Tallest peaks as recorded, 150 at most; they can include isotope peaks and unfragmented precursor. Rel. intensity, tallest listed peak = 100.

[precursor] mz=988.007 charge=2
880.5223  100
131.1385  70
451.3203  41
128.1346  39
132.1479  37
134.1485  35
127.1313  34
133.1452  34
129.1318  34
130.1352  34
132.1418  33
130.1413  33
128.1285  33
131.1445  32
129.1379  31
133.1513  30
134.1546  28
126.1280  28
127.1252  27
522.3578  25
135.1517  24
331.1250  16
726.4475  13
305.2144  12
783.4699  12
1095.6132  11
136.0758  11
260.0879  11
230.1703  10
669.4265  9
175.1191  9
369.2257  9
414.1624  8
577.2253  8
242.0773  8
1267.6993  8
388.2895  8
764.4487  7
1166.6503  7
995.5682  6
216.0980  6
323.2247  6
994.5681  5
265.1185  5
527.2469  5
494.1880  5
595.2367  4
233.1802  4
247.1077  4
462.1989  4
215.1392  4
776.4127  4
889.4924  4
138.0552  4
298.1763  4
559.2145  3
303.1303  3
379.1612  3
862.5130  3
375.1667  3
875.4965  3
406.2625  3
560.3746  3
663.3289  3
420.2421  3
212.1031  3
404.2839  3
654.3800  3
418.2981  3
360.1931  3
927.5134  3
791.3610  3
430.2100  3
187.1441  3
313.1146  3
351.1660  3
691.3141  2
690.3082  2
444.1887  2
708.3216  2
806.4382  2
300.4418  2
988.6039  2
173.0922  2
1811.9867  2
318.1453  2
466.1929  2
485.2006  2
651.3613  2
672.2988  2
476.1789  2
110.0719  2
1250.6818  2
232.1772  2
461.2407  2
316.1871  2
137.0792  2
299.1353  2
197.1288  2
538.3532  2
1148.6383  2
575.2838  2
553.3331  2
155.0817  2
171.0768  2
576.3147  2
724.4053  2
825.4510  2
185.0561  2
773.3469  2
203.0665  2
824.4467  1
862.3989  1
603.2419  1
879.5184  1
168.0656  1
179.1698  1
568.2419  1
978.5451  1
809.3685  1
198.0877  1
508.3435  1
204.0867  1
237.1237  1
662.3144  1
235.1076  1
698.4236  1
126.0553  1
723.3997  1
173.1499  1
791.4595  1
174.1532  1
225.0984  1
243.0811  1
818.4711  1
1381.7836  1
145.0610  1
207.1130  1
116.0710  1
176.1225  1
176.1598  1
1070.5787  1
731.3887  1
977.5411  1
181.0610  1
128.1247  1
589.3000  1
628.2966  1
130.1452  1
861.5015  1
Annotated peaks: y1 +K[TMTpro] 451.3203; y2 +A 522.3578; y3 +F 669.4265; y4 +G 726.4475; y5 +G 783.4699; y6 +P 880.5223; y7 +N 994.5681; y8 +T 1095.6132; y9 +A 1166.6503; y10 +T 1267.6993; b2 +DS 203.0665; b3 +G 260.0879; b4 +A 331.1250; b5 +Y 494.1880; b6 +T 595.2367; b7 +L 708.3216; b8 +T 809.3685; y7-NH3 977.5411; y9-H2O 1148.6383; y10-NH3 1250.6818; b2-H2O 185.0561; b3-H2O 242.0773; b4-H2O 313.1146; b5-H2O 476.1789; b6-H2O 577.2253; b7-H2O 690.3082; b8-H2O 791.3610; b9-H2O 862.3989; a4 303.1303; a5 466.1929; SG internal 145.0610; PG internal 155.0817; TA internal 173.0922; TL-CO internal 187.1441; TL-H2O internal 197.1288; TN-H2O internal 198.0877; AY-CO internal 207.1130; NP internal 212.1031; TL internal 215.1392; TN internal 216.0980; AY internal 235.1076; YT-CO internal 237.1237; YT-H2O internal 247.1077; YT internal 265.1185; TLT-H2O internal 298.1763; TLT internal 316.1871; SGAY internal 379.1612; PGGFA internal 430.2100; Imm-Y 136.0758; whole tag 305.2144; tag reporter 126.1280; tag reporter 127.1252; tag reporter 127.1313; tag reporter 128.1247; tag reporter 128.1285; tag reporter 128.1346; tag reporter 129.1318; tag reporter 129.1379; tag reporter 130.1352; tag reporter 130.1413; tag reporter 130.1452; tag reporter 131.1385; tag reporter 131.1445; tag reporter 132.1418; tag reporter 132.1479; tag reporter 133.1452; tag reporter 133.1513; tag reporter 134.1485; tag reporter 134.1546; tag reporter 135.1517; Imm-Y M+1 137.0792; b3-H2O M+1 243.0811; y7 M+1 995.5682
Putative IDs: {"DSGAYTLTATNPGGFAK[TMTpro]": "near certain, 99%"}
Mods: a TMTpro tag on K17; Theoretical neutral mass: 1974.0019 Da; Intensity explained: 84%; Bond coverage: 15 of 16; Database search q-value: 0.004; Protein: Titin (TTN, Q8WZ42); Residues: 22455-22471; Organism: Homo sapiens; Neutral mass: 1973.999 Da; Order not shown by the fragments: D1-S2

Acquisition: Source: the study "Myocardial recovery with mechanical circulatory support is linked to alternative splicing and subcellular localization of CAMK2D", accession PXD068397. The sample was obtained from Homo sapiens. The protease used was trypsin. Acquired on Q Exactive HF-X. Multiply charged fragments may be listed at their singly charged m/z, since the data were charge-deconvoluted.